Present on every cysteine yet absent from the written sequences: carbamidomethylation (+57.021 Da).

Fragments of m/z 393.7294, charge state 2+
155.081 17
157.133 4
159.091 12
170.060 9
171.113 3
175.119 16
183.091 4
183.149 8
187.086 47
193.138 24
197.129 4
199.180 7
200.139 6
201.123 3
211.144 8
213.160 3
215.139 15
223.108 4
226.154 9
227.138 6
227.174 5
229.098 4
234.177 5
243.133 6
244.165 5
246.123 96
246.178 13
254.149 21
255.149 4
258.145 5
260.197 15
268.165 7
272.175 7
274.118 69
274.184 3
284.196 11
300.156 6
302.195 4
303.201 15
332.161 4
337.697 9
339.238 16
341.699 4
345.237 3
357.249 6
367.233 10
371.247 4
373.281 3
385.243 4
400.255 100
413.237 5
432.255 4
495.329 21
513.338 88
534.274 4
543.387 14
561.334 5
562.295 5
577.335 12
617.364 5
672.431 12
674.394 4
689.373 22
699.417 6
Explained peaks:
  246.178 y2
  303.201 y3
  400.255 y4
  513.338 y5
  699.417 y6
  274.118 b2
  341.699 y6-NH3++
  246.123 a2
  155.081 internal-PG
  183.149 internal-LP-CO
  211.144 internal-LP
  254.149 internal-PGV
  268.165 internal-LPG
  367.233 internal-LPGV
  159.091 immonium W
Best hit: SWLPGVK [50%]; SWIPGVK [50%]
Mass alone cannot separate the I and L versions.
Observed mass: 785.444 Da

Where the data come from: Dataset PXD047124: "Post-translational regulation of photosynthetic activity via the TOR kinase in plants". The sample originates from Nicotiana benthamiana. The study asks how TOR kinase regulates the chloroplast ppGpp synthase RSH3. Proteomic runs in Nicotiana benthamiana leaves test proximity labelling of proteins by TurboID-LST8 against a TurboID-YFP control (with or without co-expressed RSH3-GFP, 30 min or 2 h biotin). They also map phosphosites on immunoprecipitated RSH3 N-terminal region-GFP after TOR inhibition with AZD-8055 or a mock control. Experimental condition: material: leaf; treatment: biotin labelling; extract: streptavidin enrichment of biotinylated proteins. The peptides result from digestion with trypsin. Fragmentation by HCD; spectra measured on Q Exactive.